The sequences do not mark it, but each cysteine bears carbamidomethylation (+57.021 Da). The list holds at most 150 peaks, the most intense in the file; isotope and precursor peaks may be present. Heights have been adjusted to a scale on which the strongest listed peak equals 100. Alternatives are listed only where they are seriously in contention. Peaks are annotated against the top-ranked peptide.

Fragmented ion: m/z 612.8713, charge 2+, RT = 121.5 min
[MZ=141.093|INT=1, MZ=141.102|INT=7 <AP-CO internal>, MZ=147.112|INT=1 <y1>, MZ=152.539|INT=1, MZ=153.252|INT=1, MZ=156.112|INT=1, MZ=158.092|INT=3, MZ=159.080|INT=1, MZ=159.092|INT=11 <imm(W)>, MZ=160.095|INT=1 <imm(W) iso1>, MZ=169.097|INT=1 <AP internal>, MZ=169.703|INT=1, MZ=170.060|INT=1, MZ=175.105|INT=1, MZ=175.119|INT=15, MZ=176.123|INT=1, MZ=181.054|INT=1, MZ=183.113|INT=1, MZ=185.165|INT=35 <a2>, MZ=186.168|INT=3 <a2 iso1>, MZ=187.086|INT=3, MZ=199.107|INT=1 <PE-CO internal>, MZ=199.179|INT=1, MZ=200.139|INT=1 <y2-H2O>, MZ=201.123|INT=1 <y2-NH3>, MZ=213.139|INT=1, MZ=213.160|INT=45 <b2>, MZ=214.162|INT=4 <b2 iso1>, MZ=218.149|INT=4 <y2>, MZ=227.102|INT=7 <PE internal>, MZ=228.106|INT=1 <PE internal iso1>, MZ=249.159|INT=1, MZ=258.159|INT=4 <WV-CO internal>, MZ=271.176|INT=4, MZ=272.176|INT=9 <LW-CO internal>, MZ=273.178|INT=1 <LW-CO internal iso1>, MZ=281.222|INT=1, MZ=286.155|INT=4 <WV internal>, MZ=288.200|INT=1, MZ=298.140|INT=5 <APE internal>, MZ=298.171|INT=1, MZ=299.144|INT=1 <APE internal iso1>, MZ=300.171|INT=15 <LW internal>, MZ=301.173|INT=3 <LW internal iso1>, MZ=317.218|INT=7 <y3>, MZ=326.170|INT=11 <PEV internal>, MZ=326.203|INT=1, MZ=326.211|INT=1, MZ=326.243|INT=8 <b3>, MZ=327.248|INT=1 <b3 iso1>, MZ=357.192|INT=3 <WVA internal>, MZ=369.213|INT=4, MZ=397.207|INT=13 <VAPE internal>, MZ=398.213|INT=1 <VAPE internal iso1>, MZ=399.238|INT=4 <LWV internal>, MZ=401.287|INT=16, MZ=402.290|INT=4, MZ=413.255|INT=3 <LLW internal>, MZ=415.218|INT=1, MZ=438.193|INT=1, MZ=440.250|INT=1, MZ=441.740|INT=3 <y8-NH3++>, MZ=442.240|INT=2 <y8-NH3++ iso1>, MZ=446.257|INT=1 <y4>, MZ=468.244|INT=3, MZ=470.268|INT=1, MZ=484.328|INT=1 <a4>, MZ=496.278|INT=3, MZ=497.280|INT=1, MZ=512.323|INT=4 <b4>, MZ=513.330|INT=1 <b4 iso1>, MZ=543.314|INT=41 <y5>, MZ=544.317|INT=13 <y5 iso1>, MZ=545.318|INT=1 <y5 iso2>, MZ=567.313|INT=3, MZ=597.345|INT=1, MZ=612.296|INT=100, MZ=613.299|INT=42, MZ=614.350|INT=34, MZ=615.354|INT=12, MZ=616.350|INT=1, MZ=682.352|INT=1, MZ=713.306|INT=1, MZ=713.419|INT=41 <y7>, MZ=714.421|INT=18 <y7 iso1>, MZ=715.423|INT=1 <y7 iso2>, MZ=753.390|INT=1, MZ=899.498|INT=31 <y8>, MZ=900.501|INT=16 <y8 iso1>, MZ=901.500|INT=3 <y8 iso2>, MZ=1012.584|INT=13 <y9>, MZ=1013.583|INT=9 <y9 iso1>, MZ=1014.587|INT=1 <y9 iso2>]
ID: VLLWVAPEVAK [firm]
PTMs: none | Chemical formula: C60H97N13O14 | Precursor error: +0.2 ppm

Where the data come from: Recorded for this sample: organism: Bdellovibrio bacteriovorus; material: cells; extract: whole cell extract; method: Q Exactive, HCD, 120 min gradient. Cleaved with trypsin. Method used for fragmentation: HCD.